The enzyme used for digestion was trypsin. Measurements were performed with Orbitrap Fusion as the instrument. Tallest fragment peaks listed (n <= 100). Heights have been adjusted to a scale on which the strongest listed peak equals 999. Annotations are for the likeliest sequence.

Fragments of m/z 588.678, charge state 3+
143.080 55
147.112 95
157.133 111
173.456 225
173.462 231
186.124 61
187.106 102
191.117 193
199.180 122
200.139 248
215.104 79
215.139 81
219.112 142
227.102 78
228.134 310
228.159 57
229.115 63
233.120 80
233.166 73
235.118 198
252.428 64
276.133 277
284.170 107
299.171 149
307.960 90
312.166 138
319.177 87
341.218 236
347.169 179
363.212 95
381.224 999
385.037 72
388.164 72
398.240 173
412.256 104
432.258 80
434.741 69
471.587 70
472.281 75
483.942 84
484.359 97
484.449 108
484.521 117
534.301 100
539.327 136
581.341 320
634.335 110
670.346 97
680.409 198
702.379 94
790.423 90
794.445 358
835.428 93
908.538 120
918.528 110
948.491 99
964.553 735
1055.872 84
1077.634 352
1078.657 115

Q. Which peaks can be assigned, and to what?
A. y1 +K at 147.11, y2 +H at 284.17, y3 +P at 381.22, y3++ at 191.12, y5 +TV at 581.34, y6 +V at 680.41, y7 +N at 794.45, y9 +GL at 964.55, y10 +L at 1077.63, y10++ at 539.33, b3 +GAF at 276.13, b4 +A at 347.17, y3-H2O at 363.21, b7-NH3 at 670.35, a4 at 319.18, internal-LN-CO at 200.14, internal-AF at 219.11, internal-LN at 228.13, internal-PH at 235.12, internal-ALN at 299.17, internal-LNI at 341.22, internal-NILG at 398.24, internal-ALNI at 412.26

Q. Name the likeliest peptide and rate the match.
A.
1. GAFALNILGLNVTVPHK (0.99)

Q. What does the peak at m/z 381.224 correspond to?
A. The annotation at m/z 381.224 is y3, which stands for the last 3 residues (PHK), charge 1+.

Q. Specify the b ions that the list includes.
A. b3 and b4.

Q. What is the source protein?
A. Multifunctional fusion protein (aroE, A0ABV1DBC0, Enterocloster hominis), residues 53 to 69.